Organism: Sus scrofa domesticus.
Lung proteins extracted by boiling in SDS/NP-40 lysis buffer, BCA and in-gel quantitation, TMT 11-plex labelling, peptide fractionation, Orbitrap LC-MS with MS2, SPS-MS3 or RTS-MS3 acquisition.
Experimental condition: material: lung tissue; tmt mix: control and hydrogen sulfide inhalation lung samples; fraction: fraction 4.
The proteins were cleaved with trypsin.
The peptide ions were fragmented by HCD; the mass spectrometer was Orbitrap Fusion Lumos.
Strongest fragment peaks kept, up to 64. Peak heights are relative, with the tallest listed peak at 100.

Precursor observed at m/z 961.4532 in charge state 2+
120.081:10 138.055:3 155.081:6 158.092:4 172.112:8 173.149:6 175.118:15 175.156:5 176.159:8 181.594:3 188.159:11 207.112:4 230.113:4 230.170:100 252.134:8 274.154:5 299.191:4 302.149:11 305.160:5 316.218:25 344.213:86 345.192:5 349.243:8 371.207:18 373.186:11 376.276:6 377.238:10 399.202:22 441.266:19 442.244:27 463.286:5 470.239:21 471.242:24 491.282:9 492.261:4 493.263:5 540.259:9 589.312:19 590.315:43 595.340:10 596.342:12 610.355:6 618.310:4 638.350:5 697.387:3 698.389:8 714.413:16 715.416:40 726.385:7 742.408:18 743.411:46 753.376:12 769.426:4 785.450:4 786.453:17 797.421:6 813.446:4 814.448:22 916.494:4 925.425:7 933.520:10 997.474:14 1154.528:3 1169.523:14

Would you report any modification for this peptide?
Yes, as follows: a TMT 6/10/11-plex tag on the N-terminus and deamidation on N4.

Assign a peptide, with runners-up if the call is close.
1. (tmt)-FNFN(deam)GDTQVEMSFR (0.99)

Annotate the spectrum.
- y1, 175.118
- y4, 540.259
- y8, 997.474
- y10, 1169.523
- b1, 377.238
- b2, 491.282
- b3, 638.350
- b4, 753.376
- b6, 925.425
- b8, 1154.528
- y1-NH3, 158.092
- y2-NH3, 305.160
- a1, 349.243
- a2, 463.286
- a3, 610.355
- imm F, 120.081
- intact tag, 230.170

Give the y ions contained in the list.
y1, y4, y8 and y10.

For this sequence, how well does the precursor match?
The calculated value is m/z 961.4512, and the resulting error is +2.1 ppm.

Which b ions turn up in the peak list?
b1, b2, b3, b4, b6 and b8.

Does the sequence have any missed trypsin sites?
No, none.